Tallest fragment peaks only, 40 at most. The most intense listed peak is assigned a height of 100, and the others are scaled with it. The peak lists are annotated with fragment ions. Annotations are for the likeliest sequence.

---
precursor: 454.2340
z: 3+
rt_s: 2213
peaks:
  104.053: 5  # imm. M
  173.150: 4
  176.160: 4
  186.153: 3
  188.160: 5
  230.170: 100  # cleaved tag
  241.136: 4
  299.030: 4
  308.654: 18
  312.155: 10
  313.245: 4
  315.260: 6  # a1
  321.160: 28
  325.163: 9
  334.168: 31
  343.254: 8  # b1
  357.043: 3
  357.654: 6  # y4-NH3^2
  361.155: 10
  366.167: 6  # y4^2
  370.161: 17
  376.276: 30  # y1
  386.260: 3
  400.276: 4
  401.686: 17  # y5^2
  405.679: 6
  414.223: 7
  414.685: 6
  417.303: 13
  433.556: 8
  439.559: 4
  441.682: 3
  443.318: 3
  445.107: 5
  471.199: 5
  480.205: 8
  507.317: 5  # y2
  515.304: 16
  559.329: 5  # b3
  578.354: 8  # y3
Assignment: (tmt)-LTDADAMK(tmt) with a calcium ion in place of two protons (+37.947 Da); the site is not settled
Est. probability: 90%
From protein: ATP synthase F(1) complex subunit alpha, mitochondrial (Atp5f1a, Q03265); Neutral mass: 1359.680 Da

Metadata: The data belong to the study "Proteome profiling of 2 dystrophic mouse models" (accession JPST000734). Biological source: Mus musculus. Sample conditions: strain: C57BL/6 background; material: tibialis anterior muscle; health: mixed: healthy and Duchenne muscular dystrophy models; multiplexed genotypes: wild type, mdx, mdx52 (3 mice each); fraction: IEF fraction 25. For digestion, trypsin was used. The peptide ions were fragmented by HCD; the mass spectrometer was Q Exactive.